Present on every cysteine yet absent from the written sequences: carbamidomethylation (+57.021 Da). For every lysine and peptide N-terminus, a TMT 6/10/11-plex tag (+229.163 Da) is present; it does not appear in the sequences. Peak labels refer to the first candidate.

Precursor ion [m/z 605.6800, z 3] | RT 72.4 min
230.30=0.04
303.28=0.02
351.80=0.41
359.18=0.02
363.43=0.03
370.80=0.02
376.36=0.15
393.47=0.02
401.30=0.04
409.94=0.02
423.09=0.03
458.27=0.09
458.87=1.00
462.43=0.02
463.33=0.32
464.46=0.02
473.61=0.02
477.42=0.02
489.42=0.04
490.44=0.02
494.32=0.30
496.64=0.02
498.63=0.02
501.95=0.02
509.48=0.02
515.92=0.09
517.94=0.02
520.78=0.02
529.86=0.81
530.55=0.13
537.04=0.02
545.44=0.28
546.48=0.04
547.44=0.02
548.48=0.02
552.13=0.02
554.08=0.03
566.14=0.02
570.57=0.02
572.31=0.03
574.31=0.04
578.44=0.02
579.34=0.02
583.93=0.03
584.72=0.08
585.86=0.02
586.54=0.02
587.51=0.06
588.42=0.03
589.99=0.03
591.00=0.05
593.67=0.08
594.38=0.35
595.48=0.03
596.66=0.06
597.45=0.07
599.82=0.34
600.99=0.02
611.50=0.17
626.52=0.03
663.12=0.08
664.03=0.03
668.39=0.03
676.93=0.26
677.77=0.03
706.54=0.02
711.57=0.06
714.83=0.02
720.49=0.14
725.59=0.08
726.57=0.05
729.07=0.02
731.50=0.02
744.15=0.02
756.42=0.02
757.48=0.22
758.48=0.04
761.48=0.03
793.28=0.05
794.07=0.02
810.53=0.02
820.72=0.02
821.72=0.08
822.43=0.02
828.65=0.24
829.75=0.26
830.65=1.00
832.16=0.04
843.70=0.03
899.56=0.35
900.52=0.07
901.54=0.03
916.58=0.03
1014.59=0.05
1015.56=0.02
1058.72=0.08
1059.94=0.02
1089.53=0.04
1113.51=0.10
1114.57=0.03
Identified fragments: 376.36 (y1), 463.33 (y2), 594.38 (y3), 757.48 (y4), 828.65 (y5), 899.56 (y6), 1014.59 (y7), 1113.51 (y8), 587.51 (b1), 351.80 (b2²⁺), 916.58 (b4), 458.87 (b4²⁺), 494.32 (b5²⁺), 1058.72 (b6), 529.86 (b6²⁺), 611.50 (b7²⁺), 676.93 (b8²⁺), 720.49 (b9²⁺), 599.82 (p-H2O³⁺), 464.46 (y2+i), 588.42 (b1+i), 595.48 (y3+i), 758.48 (y4+i), 900.52 (y6+i), 1015.56 (y7+i), 1114.57 (y8+i)
Peptide call: KDVDAAYMSK, probability 99%
Mods: only the fixed ones
Chemical formula: C72[13C]12H138N15[15N]3O23S
Precursor error: -1.9 ppm
Explained intensity: 59%
From protein: Keratin, type II cytoskeletal 7 (KRT7, P08729)
Order not shown by the fragments: none

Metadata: In terms of species, the sample is from Homo sapiens. Proteolysis was carried out with trypsin. Mass spectrometer Orbitrap Fusion Lumos, fragmentation CID. Fragments were measured at unit resolution, so match them within 0.5 m/z.